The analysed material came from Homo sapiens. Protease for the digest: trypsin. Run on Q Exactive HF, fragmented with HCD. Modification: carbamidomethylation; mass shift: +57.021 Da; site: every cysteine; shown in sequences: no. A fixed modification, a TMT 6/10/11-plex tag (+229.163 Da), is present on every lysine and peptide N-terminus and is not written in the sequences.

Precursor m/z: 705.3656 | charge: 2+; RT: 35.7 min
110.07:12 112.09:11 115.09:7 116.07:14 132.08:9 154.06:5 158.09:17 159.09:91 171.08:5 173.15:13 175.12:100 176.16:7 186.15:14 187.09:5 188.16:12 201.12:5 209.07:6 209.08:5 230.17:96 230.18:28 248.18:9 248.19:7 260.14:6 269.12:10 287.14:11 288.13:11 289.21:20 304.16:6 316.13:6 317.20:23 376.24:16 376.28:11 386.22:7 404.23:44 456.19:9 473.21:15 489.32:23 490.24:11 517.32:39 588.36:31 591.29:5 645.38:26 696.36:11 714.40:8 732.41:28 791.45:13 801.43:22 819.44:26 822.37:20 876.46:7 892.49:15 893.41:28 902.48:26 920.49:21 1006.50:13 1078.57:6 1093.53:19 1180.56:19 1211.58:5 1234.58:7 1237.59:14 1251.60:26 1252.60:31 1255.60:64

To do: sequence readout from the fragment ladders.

For precursor m/z 705.3656 and charge 2+: neutral mass 1408.717 Da.

Series: y; read from: C-terminus; start: water plus a proton (19.018):
y1 175.12: +156.10 = R
y2 304.16: +129.04 = E
y3 490.24: +186.08 = W
y4 591.29: +101.05 = T
y(n) 822.37: +231.08 = a gap that could be A + C(+57.02)
y(n) 893.41: +71.04 = A
y(n) 1006.50: +113.09 = L/I
y(n) 1093.53: +87.03 = S
The gap from the last y ion to the whole peptide (MH+) is 316.19, which corresponds to S with the terminal +229.16

With a proton (1.007) as the starting point, the b ladder from the N-terminus reads:
b1 317.20: +316.19 = S with the terminal +229.16
b2 404.23: +87.03 = S
b3 517.32: +113.09 = L/I
b4 588.36: +71.04 = A
b5 645.38: +57.02 = G
b6 732.41: +87.03 = S
b7 819.44: +87.03 = S
b8 920.49: +101.05 = T
Taking water and the last b ion from MH+ leaves 471.22 = an open gap

Peptide: SSIAGSSTWER | calculated mass: 1408.715 Da. Telling L from I takes more than these masses.

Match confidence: near certain, 99%
Ion assignments:
112.09 immonium R-NH3
158.09 y1-NH3
159.09 immonium W
175.12 y1
201.12 int. SI
230.17 intact tag
260.14 int. TW-CO
287.14 y2-NH3
288.13 int. TW
289.21 a1
304.16 y2
316.13 int. WE
317.20 b1
376.24 a2
386.22 b2-H2O
404.23 b2
473.21 y3-NH3
489.32 a3
490.24 y3
517.32 b3
588.36 b4
591.29 y4
645.38 b5
696.36 p-H2O++
714.40 b6-H2O
732.41 b6
791.45 a7
801.43 b7-H2O
819.44 b7
822.37 y7
892.49 a8
893.41 y8
902.48 b8-H2O
920.49 b8
1006.50 y9
1093.53 y10